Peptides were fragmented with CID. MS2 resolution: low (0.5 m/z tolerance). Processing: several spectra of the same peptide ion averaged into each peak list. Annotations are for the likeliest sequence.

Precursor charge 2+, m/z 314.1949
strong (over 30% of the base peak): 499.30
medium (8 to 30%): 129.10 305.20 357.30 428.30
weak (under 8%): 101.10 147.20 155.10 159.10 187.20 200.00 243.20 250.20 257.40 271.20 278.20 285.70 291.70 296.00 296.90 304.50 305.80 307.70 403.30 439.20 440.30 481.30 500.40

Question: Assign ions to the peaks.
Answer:
357.30 y3 +PLK
428.30 y4 +A
499.30 y5 +A
250.20 y5 2+
129.10 b2 +GA
200.00 b3 +A
271.20 b4 +A
481.30 b6 +PL
101.10 a2
305.20 p-H2O 2+
500.40 y5 iso1

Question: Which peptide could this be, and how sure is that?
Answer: GAAAPLK
Posterior probability: 0.99

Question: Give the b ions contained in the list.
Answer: b2, b3, b4 and b6.

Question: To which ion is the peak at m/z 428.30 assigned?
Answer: The identity of the m/z 428.30 peak is y4: the last 4 residues (APLK), charge 1+.

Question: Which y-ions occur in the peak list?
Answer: y3, y4 and y5.

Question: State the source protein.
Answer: Fatty acid synthase subunit alpha (fas2, Q10289), residues 1785 to 1791.